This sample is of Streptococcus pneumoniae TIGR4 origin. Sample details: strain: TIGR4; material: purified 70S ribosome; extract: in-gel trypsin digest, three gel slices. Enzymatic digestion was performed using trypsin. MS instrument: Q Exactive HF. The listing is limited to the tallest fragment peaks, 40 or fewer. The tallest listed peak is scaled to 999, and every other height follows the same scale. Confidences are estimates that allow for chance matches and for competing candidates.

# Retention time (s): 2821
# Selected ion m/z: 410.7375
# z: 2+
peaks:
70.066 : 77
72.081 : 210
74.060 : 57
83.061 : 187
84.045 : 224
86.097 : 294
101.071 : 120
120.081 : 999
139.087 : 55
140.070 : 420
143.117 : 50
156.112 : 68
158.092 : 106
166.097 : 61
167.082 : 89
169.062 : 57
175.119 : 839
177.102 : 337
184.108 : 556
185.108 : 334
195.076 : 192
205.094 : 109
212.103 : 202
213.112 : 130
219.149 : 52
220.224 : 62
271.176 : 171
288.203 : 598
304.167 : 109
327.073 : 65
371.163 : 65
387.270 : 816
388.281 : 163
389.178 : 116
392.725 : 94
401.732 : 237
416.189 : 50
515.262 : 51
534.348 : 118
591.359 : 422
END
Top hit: QTGFVIR
Probability: 0.99
Precursor error: +0.2 ppm
Bond coverage: 4 of 6
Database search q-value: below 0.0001
Species: Streptococcus pneumoniae
Order not fixed by the main ion series: Q1-T2, G3-F4
Identified fragments: 175.12 = y1; 288.20 = y2; 387.27 = y3; 591.36 = y5; 158.09 = y1-NH3; 271.18 = y2-NH3; 212.10 = b2-H2O; 416.19 = b4-H2O; 515.26 = b5-H2O; 101.07 = a1; 401.73 = p-H2O++; 304.17 = int(GFV); 72.08 = imm. V; 74.06 = imm. T; 84.05 = imm. Q-NH3; 86.10 = imm. L/I; 120.08 = imm. F